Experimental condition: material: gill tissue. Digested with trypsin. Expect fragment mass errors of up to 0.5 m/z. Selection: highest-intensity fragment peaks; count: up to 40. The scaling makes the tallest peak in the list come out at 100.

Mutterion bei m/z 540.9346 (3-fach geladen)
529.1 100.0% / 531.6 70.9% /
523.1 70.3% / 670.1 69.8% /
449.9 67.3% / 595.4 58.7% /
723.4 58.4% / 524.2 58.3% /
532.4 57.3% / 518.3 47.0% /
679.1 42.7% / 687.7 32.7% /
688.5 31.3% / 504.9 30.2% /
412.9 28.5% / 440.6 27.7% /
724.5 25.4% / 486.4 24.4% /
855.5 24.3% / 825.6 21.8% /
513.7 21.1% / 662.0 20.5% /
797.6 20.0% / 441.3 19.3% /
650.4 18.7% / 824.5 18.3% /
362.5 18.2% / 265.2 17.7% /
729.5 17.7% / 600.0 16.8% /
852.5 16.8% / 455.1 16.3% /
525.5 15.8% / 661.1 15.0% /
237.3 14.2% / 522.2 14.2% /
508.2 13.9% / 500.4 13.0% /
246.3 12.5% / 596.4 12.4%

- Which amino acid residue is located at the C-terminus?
  Lysine (K).

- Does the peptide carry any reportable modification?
  Negative.

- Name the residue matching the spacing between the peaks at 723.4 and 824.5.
  The spacing comes out at 101.1. That corresponds to threonine (T), residue mass 101.0.

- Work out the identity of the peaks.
  237.3  a2
246.3  y2
265.2  b2
412.9  y7++
449.9  b8++
486.4  y8++
504.9  b9-H2O++
513.7  b9++
518.3  b5-H2O
595.4  y5
596.4  y5 isotope
600.0  y10++
650.4  b6
679.1  y12++
723.4  y6
724.5  y6 isotope
729.5  y13++
797.6  b7
824.5  y7

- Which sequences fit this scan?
  YTSAINFTQAYDVK [confident]

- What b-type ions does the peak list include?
  b2, b6, b7, b8 and b9.